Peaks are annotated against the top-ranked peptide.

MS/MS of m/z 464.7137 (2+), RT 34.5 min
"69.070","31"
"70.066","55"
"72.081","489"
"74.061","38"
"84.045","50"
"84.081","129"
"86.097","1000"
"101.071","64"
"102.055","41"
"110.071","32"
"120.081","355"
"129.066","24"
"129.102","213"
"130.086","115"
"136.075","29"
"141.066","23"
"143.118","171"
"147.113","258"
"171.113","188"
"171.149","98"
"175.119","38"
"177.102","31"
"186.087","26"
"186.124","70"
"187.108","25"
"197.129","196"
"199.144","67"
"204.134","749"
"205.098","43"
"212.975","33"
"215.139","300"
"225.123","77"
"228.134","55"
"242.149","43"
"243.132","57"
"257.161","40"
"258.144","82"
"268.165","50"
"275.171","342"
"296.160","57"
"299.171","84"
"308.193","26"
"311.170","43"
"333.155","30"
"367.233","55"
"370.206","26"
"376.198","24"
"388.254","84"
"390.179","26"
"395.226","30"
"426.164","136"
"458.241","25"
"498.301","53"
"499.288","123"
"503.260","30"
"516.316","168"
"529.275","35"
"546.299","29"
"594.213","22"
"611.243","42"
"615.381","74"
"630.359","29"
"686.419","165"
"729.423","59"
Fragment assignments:
m/z 147.113: y1 +K
m/z 204.134: y2 +G
m/z 275.171: y3 +A
m/z 426.164: y4 +C(triox)
m/z 611.243: y6 +GQ
m/z 171.113: b2 +IG
m/z 503.260: b5 +FGQ
m/z 129.102: y1-18
m/z 130.086: y1-17
m/z 186.124: y2-18
m/z 187.108: y2-17
m/z 257.161: y3-18
m/z 258.144: y3-17
m/z 594.213: y6-17
m/z 143.118: a2
m/z 129.066: internal AG
m/z 177.102: internal GF-28
m/z 186.087: internal GQ
m/z 205.098: internal GF
m/z 333.155: internal FGQ
m/z 390.179: internal GFGQ
m/z 84.045: Q-17 immonium
m/z 84.081: K-17 immonium
m/z 86.097: L/I immonium
m/z 101.071: Q immonium
m/z 120.081: F immonium
Best match: IGFGQC(triox)AGK (90%)
Mass error: +0.9 ppm | Explained intensity: 59% | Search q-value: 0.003 | Protein: Fumarylacetoacetase (FAH, A5PKH3) | Location: 403-411 | Species: Bos taurus | Measured neutral mass: 927.413 Da

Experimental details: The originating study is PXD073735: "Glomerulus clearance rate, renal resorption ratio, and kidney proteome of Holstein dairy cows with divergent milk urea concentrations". The sample is from Bos taurus. Proteins were digested with trypsin. The instrument in this experiment was Q Exactive HF.